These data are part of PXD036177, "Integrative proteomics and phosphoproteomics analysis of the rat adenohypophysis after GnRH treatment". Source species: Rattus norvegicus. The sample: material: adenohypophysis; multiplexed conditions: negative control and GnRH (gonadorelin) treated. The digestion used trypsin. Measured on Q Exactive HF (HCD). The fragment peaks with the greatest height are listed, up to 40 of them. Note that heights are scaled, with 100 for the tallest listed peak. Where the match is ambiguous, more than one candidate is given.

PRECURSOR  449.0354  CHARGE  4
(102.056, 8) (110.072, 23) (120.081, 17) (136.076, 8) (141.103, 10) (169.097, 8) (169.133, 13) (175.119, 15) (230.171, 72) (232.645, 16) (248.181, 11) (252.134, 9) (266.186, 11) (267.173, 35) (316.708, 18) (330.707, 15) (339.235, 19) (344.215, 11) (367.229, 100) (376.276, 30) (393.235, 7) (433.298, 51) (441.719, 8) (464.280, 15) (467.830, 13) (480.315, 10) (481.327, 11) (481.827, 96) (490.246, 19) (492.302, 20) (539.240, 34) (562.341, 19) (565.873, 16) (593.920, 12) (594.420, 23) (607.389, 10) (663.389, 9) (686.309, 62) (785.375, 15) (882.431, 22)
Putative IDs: {"(+229.16)-YVLK(+229.16)PATEGK(+229.16)": "99%"}
Mods: a TMT 6/10/11-plex tag on the N-terminus, a TMT 6/10/11-plex tag on K4 and a TMT 6/10/11-plex tag on K10; Error: +3.2 ppm; Protein's organism: Rattus norvegicus
Assignments: 102.06 (immonium E), 136.08 (immonium Y), 230.17 (cleaved tag), 376.28 (y1+), 393.24 (b1+), 433.30 (y2+), 481.83 (b4++), 492.30 (b2+), 562.34 (y3+), 565.87 (b6++), 607.39 (b7-H2O++), 663.39 (y4+)
Probable second peptide in the scan: (+229.16)-HPPVFGFC(+57.02)R, 3+, precursor 449.24. Ions: 175.12 (y1+), 464.28 (b2+), 539.24 (y4+), 686.31 (y5+), 785.38 (y6+), 882.43 (y7+)